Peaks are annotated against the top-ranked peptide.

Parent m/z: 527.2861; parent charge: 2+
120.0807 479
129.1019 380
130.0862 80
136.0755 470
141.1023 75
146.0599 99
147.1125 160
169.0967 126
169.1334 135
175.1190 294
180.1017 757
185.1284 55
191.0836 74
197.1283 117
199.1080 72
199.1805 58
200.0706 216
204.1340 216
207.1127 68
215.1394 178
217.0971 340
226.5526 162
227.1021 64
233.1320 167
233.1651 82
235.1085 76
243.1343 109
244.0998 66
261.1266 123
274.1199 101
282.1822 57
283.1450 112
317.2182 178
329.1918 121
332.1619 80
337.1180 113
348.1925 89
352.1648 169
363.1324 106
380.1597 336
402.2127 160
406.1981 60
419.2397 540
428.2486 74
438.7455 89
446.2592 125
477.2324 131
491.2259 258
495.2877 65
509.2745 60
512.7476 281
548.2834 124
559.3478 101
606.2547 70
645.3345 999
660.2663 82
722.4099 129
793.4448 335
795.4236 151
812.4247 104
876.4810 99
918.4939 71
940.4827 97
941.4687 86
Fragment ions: 147.1125 (y1 +K); 204.1340 (y2 +G); 317.2182 (y3 +I); 446.2592 (y4 +E); 559.3478 (y5 +I); 722.4099 (y6 +Y); 793.4448 (y7 +A); 940.4827 (y8 +M(ox)); 261.1266 (b2 +IM(ox)); 332.1619 (b3 +A); 129.1019 (y1-18); 130.0862 (y1-17); 428.2486 (y4-18); 876.4810 (y8-64); 197.1283 (b2-64); 233.1320 (a2); 495.2877 (precursor-64^2); 348.1925 (internal-AYI); 406.1981 (internal-YIE); 477.2324 (internal-AYIE); 136.0755 (imm. Y)
Call: IM(ox)AYIEIGK, probability 0.99
Precursor mass error: +0.0 ppm | Matched intensity: 30% | Protein match: L-glutamate gamma-semialdehyde dehydrogenase (Ferpe_1995, H9UEV0) | Position in protein: 379-387 | Organism: Fervidobacterium pennivorans | Precursor neutral mass: 1052.558 Da | Stretches of unproven order: none

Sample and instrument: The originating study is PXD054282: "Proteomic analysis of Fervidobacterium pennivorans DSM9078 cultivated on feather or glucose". Taxon: Fervidobacterium pennivorans DSM 9078. Recorded for this sample: strain: DSM 9078; genome: CP003260. Protein cleavage by trypsin. Acquisition was done on Orbitrap Exploris 480.